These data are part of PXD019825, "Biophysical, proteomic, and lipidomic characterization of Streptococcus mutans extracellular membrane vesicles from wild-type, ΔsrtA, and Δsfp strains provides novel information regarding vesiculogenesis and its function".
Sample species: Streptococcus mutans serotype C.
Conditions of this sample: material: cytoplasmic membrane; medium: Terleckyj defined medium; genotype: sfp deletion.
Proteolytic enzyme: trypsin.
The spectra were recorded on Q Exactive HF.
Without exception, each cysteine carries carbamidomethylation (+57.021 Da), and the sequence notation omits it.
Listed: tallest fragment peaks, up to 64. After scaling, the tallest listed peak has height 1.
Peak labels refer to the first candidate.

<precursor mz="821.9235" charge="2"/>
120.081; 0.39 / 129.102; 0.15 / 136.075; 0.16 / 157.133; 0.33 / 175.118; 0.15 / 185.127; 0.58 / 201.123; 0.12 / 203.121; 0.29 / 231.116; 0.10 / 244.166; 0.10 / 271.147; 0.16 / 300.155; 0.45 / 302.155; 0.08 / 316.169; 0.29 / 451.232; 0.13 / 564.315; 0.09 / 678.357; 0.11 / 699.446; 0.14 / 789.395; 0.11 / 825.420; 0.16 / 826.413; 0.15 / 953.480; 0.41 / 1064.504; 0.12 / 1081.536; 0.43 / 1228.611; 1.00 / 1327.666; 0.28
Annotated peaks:
y1 175.12
y3 451.23
y4 564.32
y5 678.36
y6 825.42
y7 953.48
y8 1081.54
y9 1228.61
y10 1327.67
b2 185.13
b3 316.17
y8-NH3 1064.50
a2 157.13
internal-MV-CO 203.12
internal-MV 231.12
immonium F 120.08
Candidate peptides:
1. LAMVFQQFNLFER 0.99
Modified residues: none; Theoretical neutral mass: 1641.8337 Da; Intensity explained: 75%; Cleavages seen: 10 of 12; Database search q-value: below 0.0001; Protein match: Amino acid ABC transporter ATP-binding protein (IGS65_005605, A0AAX1K045); Residues: 82-94; Taxon: Streptococcus mutans; Neutral mass: 1641.832 Da